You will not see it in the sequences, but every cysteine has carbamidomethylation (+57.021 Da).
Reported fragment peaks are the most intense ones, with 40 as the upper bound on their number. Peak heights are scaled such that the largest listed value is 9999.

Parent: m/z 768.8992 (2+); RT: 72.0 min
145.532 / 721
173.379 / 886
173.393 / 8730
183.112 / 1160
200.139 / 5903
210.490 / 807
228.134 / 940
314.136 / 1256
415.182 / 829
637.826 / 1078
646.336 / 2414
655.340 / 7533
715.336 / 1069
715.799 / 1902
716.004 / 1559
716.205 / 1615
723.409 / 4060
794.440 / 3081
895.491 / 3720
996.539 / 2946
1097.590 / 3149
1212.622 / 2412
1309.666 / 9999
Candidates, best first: no peptide assigned

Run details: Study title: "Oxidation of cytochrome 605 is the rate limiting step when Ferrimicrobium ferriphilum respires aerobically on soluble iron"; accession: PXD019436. Biological source: Ferrimicrobium acidiphilum DSM 19497. Conditions of this sample: run type: fraction series; strain: DSM 19497; material: cells; fraction: basic reverse phase fraction 07. Proteins were subjected to digestion with trypsin. Mass spectrometer: Orbitrap Fusion. Fragmentation method: HCD.